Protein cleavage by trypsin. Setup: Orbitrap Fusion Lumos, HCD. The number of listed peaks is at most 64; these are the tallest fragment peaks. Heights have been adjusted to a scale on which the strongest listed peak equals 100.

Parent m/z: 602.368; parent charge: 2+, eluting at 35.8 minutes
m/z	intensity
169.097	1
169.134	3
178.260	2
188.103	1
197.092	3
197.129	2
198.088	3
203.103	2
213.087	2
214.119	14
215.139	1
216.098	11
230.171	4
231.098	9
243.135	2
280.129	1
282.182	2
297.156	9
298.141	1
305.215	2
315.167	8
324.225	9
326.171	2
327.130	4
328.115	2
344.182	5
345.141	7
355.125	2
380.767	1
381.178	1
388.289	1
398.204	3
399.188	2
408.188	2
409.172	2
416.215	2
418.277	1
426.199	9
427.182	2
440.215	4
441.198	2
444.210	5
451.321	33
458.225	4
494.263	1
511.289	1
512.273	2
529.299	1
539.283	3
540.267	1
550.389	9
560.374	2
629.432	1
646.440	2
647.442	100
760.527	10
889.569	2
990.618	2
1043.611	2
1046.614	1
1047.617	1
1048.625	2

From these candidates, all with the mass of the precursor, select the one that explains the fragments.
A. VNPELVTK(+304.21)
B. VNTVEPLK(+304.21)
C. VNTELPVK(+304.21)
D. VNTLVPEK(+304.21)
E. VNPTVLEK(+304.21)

C
In terms of matched b and y ions, the counts are 4 for A, 5 for B, 10 for C, 5 for D and 4 for E.

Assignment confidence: confident, 99%
Interpreted peaks: 451.321 y1 +K(+304.21) | 550.389 y2 +V | 647.442 y3 +P | 760.527 y4 +L | 380.767 y4 2+ | 889.569 y5 +E | 990.618 y6 +T | 214.119 b2 +VN | 315.167 b3 +T | 444.210 b4 +E | 629.432 y3-H2O | 197.092 b2-NH3 | 297.156 b3-H2O | 298.141 b3-NH3 | 426.199 b4-H2O | 427.182 b4-NH3 | 539.283 b5-H2O | 540.267 b5-NH3 | 416.215 a4 | 169.134 int. PV-CO | 188.103 int. NT-CO | 197.129 int. PV | 198.088 int. NT-H2O | 203.103 int. TE-CO | 213.087 int. TE-H2O | 215.139 int. EL-CO | 216.098 int. NT | 231.098 int. TE | 243.135 int. EL | 326.171 int. TEL-H2O | 327.130 int. NTE-H2O | 344.182 int. TEL | 345.141 int. NTE | 458.225 int. NTEL | 305.215 whole tag